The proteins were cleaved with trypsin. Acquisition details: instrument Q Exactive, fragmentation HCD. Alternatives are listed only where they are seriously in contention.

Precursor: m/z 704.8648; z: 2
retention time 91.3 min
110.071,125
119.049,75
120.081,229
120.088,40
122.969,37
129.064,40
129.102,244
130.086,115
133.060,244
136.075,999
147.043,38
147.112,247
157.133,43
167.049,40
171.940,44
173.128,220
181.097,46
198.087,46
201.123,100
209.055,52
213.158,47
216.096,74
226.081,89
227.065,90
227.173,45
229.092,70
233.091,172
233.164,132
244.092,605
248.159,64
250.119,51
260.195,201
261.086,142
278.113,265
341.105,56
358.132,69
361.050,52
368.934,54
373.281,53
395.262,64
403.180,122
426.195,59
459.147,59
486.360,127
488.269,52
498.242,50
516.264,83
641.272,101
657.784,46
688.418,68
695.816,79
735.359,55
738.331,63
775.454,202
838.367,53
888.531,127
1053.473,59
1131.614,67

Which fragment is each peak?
[(136.075, "imm(Y)"), (278.113, "b2"), (147.112, "y1"), (129.102, "y1-H2O"), (775.454, "y7"), (260.195, "y2"), (261.086, "b2-NH3"), (486.360, "y4"), (888.531, "y8"), (403.180, "int. LSSD"), (130.086, "y1-NH3"), (358.132, "int. NNE"), (688.418, "y6"), (1131.614, "y10"), (373.281, "y3"), (250.119, "a2")]

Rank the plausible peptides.
YNNELSSDLIIK [firm]